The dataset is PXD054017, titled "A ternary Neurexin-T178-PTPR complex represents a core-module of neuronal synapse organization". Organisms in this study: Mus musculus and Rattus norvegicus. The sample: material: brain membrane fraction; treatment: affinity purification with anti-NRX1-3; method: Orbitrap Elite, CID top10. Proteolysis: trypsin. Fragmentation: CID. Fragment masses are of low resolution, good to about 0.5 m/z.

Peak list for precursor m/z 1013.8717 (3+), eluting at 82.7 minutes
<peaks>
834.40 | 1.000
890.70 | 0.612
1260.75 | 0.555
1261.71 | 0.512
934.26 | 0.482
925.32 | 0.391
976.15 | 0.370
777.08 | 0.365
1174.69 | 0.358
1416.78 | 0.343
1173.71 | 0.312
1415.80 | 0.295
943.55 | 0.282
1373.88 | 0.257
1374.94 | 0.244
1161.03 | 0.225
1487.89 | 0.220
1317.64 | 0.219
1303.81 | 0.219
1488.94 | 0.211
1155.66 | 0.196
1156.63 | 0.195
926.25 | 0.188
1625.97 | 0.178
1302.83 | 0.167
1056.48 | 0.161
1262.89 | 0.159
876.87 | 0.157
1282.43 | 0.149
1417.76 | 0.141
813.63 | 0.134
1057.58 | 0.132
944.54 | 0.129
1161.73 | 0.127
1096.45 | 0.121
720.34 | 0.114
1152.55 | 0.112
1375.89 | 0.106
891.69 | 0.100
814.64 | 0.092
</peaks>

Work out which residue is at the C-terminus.
Residue: lysine (K).

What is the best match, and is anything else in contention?
1. DRDDVNVEIVFLHNISPNLELEALFK, probability 0.90

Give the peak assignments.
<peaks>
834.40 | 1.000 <b14^2+>
890.70 | 0.612 <b15^2+>
1260.75 | 0.555 <y11>
1261.71 | 0.512 <y11 iso1>
934.26 | 0.482 <b16^2+>
925.32 | 0.391 <?>
976.15 | 0.370 <?>
777.08 | 0.365 <b13^2+>
1174.69 | 0.358 <?>
1416.78 | 0.343 <?>
1173.71 | 0.312 <y10>
1415.80 | 0.295 <b12>
943.55 | 0.282 <?>
1373.88 | 0.257 <y12>
1374.94 | 0.244 <y12 iso1>
1161.03 | 0.225 <b20^2+>
1487.89 | 0.220 <y13>
1317.64 | 0.219 <b23^2+>
1303.81 | 0.219 <?>
1488.94 | 0.211 <y13 iso1>
1155.66 | 0.196 <b10>
1156.63 | 0.195 <?>
926.25 | 0.188 <?>
1625.97 | 0.178 <?>
1302.83 | 0.167 <b11>
1056.48 | 0.161 <b9>
1262.89 | 0.159 <?>
876.87 | 0.157 <?>
1282.43 | 0.149 <?>
1417.76 | 0.141 <?>
813.63 | 0.134 <?>
1057.58 | 0.132 <b9 iso1>
944.54 | 0.129 <?>
1161.73 | 0.127 <?>
1096.45 | 0.121 <b19^2+>
720.34 | 0.114 <?>
1152.55 | 0.112 <?>
1375.89 | 0.106 <?>
891.69 | 0.100 <?>
814.64 | 0.092 <?>
</peaks>

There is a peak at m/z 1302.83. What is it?
m/z 1302.83 is assigned as b11, that is, the first 11 residues (DRDDVNVEIVF), charge 1+.

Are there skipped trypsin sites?
1 (after R2).

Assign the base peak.
At m/z 834.40: b14^2+, corresponding to the first 14 residues (DRDDVNVEIVFLHN), charge 2+.